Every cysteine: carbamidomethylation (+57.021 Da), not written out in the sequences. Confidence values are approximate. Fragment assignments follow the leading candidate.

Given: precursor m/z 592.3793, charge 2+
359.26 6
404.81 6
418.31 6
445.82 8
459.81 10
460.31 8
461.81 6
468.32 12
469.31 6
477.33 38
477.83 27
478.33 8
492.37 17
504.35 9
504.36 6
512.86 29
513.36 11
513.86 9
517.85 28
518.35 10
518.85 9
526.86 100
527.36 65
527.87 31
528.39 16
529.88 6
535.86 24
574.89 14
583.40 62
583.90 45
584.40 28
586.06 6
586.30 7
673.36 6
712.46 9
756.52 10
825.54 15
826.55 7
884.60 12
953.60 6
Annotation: y3 at 359.26, y6 at 756.52, y7 at 884.60, y8²⁺ at 492.37, b6 at 712.46, b7 at 825.54, b8 at 953.60, b8²⁺ at 477.33, b9²⁺ at 526.86, p-H2O²⁺ at 583.40, b7 13C at 826.55
Top hit: EAVKRKIQVL - very strong, 99%
Bonds covered: 7 of 9
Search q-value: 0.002
Measured neutral mass: 1182.744 Da

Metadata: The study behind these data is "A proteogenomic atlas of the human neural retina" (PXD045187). The sample was taken from Homo sapiens. The sample: material: neural retina; clinical group: healthy (no visual impairment). Proteins were proteolysed with chymotrypsin. The instrument in this experiment was timsTOF Pro 2. The fragment scans are low resolution (about ±0.5 m/z).